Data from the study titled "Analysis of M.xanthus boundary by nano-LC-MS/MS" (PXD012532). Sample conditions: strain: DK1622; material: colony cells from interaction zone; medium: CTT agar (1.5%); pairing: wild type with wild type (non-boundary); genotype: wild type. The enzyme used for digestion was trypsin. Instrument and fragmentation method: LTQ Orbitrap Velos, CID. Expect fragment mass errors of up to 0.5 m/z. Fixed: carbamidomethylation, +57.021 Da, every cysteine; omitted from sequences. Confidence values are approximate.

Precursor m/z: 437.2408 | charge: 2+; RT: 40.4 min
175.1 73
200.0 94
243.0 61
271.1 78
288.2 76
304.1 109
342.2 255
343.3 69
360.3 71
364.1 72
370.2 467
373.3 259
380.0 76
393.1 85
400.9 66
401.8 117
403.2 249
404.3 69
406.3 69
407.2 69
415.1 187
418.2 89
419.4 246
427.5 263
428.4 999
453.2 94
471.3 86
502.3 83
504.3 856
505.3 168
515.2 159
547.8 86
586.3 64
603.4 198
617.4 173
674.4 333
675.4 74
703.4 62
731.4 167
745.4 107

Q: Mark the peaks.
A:
mz,ion
175.1,y1 +R
304.1,y2 +E
403.2,y3 +V
504.3,y4 +T
617.4,y5 +L
674.4,y6 +G
745.4,y7 +A
373.3,y7(2+)
401.8,y8(2+) +G
200.0,b3 +AGA
370.2,b5 +GL
471.3,b6 +T
364.1,y7-H2O(2+)
453.2,b6-H2O
428.4,prec-H2O(2+)
404.3,y3 M+1
505.3,y4 M+1
675.4,y6 M+1

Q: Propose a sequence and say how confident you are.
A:
#1 AGAGLTVER (0.99)